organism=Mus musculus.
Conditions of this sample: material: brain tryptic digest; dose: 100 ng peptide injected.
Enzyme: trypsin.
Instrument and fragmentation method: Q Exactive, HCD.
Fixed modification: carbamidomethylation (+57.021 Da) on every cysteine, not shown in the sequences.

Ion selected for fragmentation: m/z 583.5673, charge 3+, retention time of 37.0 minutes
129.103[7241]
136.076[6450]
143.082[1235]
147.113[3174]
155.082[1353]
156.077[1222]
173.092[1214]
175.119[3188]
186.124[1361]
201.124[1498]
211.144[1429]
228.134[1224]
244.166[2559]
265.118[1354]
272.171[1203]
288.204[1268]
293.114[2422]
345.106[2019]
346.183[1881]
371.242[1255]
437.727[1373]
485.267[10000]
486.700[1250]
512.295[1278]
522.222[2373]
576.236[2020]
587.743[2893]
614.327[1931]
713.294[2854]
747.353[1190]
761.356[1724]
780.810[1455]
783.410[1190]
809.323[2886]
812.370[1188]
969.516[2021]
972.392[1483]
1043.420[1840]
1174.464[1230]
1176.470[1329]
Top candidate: MGGDDVMACVHDDNGR
Estimated confidence: confident, 99%
Modified residues: only the fixed ones; Theoretical neutral mass: 1747.6712 Da; Mass error: +5.0 ppm; Explained intensity: 32%; Bonds covered: 10 of 15; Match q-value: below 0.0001; From protein: DOMON domain-containing protein FRRS1L (Frrs1l, B1AXV0); Position in protein: 154-169; Organism: Mus musculus
Peak labels: 175.119 = y1, 587.743 = y10 2+, 809.323 = y15 2+, 713.294 = y6, 522.222 = y9 2+, 576.236 = y5, 345.106 = internal DDN, 346.183 = y3, 1043.420 = y9, 972.392 = y8, 780.810 = y14 2+, 486.700 = y8 2+, 1174.464 = y10, 812.370 = y7